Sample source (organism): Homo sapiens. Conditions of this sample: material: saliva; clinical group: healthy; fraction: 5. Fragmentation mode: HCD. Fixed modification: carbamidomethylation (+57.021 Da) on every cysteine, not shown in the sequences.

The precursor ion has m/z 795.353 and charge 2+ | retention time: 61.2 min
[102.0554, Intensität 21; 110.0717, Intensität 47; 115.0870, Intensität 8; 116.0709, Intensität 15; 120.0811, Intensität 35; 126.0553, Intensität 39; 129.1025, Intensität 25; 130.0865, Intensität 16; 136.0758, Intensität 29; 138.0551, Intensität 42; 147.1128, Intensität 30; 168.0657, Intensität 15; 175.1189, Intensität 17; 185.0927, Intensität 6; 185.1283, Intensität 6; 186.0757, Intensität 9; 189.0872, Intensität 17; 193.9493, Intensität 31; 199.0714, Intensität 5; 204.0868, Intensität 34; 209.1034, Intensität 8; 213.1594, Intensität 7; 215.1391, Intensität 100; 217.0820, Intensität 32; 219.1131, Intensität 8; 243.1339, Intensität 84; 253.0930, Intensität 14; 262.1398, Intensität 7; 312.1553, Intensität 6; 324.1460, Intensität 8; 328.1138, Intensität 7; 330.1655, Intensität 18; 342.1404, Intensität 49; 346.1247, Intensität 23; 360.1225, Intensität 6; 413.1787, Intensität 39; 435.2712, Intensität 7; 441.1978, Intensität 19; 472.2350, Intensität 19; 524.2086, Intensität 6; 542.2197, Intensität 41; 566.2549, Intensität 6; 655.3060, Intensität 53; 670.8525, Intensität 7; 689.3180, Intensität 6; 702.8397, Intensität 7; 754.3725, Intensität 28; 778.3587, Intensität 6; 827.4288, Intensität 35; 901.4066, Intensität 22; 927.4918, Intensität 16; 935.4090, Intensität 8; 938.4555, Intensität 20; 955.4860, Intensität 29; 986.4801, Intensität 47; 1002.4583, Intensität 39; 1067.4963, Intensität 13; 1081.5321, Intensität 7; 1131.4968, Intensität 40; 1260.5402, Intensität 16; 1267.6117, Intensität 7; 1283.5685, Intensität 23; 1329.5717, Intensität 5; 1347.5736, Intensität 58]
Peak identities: 102.0554 immonium E | 110.0717 immonium H | 189.0872 int(ES-CO) | 199.0714 int(ES-H2O) | 209.1034 int(AH) | 213.1594 int(VL) | 215.1391 a2 | 217.0820 int(ES) | 243.1339 b2 | 253.0930 int(HD) | 312.1553 b3-H2O | 328.1138 int(ESE-H2O) | 330.1655 b3 | 342.1404 y3 | 346.1247 int(ESE) | 413.1787 y4 | 441.1978 b4-H2O | 524.2086 y5-H2O | 542.2197 y5 | 566.2549 y10++ | 655.3060 y6 | 754.3725 y7 | 901.4066 y8 | 935.4090 b8 | 938.4555 y9-CH4SO | 1002.4583 y9 | 1067.4963 y10-CH4SO | 1131.4968 y10 | 1260.5402 y11 | 1283.5685 y12-CH4SO | 1329.5717 y12-H2O | 1347.5736 y12
Best match: LESEETM(+15.99)VLEAHDA
Posterior probability: 0.99
Also possible: nothing close
Elemental formula: C65H104N16O28S
Calculated monoisotopic mass: 1588.6927 Da
Share of listed intensity explained: 60%
Cleavages seen: 10 of 13
Organism: Homo sapiens
Precursor neutral mass: 1588.691 Da
Order taken from the database: L1-E2, H12-A14